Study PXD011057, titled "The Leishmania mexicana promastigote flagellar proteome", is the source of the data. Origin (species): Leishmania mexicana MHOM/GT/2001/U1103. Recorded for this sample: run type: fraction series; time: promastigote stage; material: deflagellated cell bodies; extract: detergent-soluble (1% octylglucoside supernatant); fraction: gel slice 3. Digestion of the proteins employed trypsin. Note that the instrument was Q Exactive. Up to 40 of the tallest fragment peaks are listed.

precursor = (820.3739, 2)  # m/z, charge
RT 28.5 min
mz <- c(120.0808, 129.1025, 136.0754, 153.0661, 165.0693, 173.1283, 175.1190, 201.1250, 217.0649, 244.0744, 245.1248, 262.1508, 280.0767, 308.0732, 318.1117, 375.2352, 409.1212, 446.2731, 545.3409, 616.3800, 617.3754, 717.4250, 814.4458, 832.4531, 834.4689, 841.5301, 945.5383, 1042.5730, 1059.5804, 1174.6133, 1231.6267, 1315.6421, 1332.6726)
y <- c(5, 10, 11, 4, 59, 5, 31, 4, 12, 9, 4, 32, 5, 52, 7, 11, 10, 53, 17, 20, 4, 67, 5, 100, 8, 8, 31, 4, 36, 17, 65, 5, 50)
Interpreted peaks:
- 832.4531: y(8)
- 717.4250: y(7)
- 1231.6267: y(12)
- 446.2731: y(4)
- 308.0732: b(2)
- 1332.6726: y(13)
- 1059.5804: y(10)
- 262.1508: y(2)
- 175.1190: y(1)
- 945.5383: y(9)
- 616.3800: y(6)
- 545.3409: y(5)
- 1174.6133: y(11)
- 375.2352: y(3)
- 409.1212: b(3)
- 244.0744: b(2)-64
- 1315.6421: y(13)-17
- 280.0767: a(2)
- 814.4458: y(8)-18
- 173.1283: int IS-28
- 245.1248: y(2)-17
- 201.1250: int IS
Top candidate: M(ox)C(cam)TGDNIDTAVAISR, probability 0.99
Modified residues: oxidation on M1 and carbamidomethylation on C2
Molecular formula: C64H110N20O26S2
Monoisotopic mass: 1638.7342 Da
Precursor error: -0.6 ppm
Explained intensity: 83%
Bond coverage: 13 of 14
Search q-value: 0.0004